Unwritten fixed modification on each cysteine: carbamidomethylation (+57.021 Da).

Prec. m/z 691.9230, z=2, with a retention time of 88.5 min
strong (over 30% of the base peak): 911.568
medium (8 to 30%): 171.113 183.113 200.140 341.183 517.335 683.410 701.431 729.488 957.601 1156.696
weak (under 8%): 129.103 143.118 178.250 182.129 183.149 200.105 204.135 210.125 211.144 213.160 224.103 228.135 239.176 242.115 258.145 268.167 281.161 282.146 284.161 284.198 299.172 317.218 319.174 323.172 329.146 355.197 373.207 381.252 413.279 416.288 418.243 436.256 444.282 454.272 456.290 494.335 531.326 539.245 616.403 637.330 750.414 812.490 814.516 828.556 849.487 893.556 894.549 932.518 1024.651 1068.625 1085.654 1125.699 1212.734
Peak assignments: a2 = 143.12 | b2 = 171.11 | internal-LP-CO = 183.15 | internal-LP = 211.14 | internal-LV = 213.16 | b3 = 258.15 | internal-PIG = 268.17 | internal-IGI = 284.20 | y3 = 319.17 | b4-H2O = 341.18 | internal-ASTL = 373.21 | internal-LPIG = 381.25 | internal-ILVS = 413.28 | y4 = 418.24 | b5-H2O = 454.27 | y9²⁺ = 456.29 | internal-PIGIL = 494.34 | y5 = 531.33 | parent-NH3²⁺ = 683.41 | y7 = 701.43 | y8 = 814.52 | y9-H2O = 893.56 | y9-NH3 = 894.55 | y9 = 911.57 | y10 = 1024.65 | y11 = 1125.70 | y12 = 1212.73
Peptide: VASTLPIGILVSGR, probability 0.99
Mass error: +1.6 ppm
Cleavages seen: 9 of 13
Observed mass: 1381.831 Da
Residues the ladder does not order: V1-A2, G8-I9, S12-R14
Likely also present: QVAQEVLVTVLGK (2+, m/z 692.42): y2 = 204.14 | b2 = 228.14 | b3 = 299.17 | y3 = 317.22 | y4 = 416.29 | y5 = 517.34 | y6 = 616.40 | y7 = 729.49 | y8 = 828.56 | y9 = 957.60 | y10 = 1085.65 | y11 = 1156.70

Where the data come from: Species sampled: Moorella thermoacetica ATCC 39073. Recorded for this sample: strain: ATCC 39073. Enzyme: trypsin. Spectra were acquired by HCD fragmentation; the instrument was Orbitrap Fusion Lumos.